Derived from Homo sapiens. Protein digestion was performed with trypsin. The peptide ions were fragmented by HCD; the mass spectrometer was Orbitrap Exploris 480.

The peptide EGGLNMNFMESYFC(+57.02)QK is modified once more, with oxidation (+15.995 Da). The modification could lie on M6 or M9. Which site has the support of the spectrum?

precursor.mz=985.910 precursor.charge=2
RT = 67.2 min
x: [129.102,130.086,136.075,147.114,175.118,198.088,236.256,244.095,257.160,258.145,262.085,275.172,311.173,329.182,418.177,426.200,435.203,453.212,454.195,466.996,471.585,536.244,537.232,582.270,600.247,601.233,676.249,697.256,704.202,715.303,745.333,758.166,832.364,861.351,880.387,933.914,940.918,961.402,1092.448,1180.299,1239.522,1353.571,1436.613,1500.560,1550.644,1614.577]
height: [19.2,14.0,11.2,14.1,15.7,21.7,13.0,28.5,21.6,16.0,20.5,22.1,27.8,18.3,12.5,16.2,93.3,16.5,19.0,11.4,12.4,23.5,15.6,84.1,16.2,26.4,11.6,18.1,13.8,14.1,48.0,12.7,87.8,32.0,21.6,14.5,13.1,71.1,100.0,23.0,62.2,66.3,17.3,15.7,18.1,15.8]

It is on M6, making the peptide EGGLNM(+15.99)NFMESYFC(+57.02)QK. On the basis of y8 at 1092.448, y9 at 1239.522 and y10 at 1353.571, the site that fits is M6, not M9.

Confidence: 99%
Fragment matches:
129.102  y1-H2O
130.086  y1-NH3
136.075  imm(Y)
147.114  y1
244.095  b3
257.160  y2-H2O
258.145  y2-NH3
262.085  internal-NM(+15.99)
275.172  y2
418.177  y3-NH3
435.203  y3
453.212  b5-H2O
454.195  b5-NH3
582.270  y4
600.247  b6-H2O
601.233  b6-NH3
745.333  y5
832.364  y6
861.351  b8-H2O
961.402  y7
1092.448  y8
1239.522  y9
1353.571  y10
1550.644  y12-CH4SO